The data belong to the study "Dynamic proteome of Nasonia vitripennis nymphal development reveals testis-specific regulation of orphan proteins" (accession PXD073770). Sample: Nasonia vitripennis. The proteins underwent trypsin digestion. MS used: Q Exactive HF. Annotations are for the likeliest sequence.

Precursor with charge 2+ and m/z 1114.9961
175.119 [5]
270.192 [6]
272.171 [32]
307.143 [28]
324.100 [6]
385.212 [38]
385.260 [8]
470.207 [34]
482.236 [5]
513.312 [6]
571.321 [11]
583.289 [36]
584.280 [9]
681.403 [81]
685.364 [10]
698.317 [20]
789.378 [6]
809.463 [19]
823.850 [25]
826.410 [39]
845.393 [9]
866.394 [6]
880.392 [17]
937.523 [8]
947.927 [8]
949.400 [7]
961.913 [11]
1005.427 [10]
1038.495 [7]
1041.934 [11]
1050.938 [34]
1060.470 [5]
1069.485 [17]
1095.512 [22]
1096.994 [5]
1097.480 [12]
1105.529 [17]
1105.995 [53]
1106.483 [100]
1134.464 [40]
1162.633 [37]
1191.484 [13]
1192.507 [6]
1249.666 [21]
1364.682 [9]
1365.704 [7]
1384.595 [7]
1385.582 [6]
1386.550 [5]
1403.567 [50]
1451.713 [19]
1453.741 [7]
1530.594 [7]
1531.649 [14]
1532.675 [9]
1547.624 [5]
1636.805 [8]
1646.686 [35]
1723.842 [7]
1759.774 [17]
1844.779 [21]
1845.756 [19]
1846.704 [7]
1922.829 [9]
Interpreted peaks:
270.192  b2
307.143  y2
324.100  int. YC(cam)
385.212  b3
470.207  y3
571.321  b5
583.289  y4
685.364  b6
698.317  y5
823.850  b14^2+
826.410  y6
845.393  b7
880.392  b15^2+
961.913  b16^2+
1005.427  b8
1038.495  y8
1041.934  b17^2+
1095.512  y9
1105.995  prec-H2O^2+
1106.483  prec-NH3^2+
1134.464  b9
1191.484  b10
1384.595  y11
1386.550  b12-NH3
1403.567  b12
1531.649  b13
1646.686  b14
1759.774  b15
1844.779  y15
1922.829  b16
Candidate peptides:
* RLDSVNC(cam)C(cam)EGPDKDIYC(cam)K [99%]
Modifications: carbamidomethylation on C7, carbamidomethylation on C8 and carbamidomethylation on C17
Elemental formula: C90H145N27O33S3
Monoisotopic mass: 2227.9660 Da
Error: +5.2 ppm
Share of listed intensity explained: 60%
Bonds covered: 14 of 17
Residues whose order the peaks leave open: R1-L2, S4-V5, P11-D12
Probably co-isolated: QDSSSSGQSDSPQQQPAQLPR [z=2] - y1 175.119, y2 272.171, y4 513.312, y6 681.403, y7 809.463, y8 937.523, y10 1162.633, y11 1249.666, y12 1364.682, y13 1451.713, b15 1547.624, y15 1636.805, y16 1723.842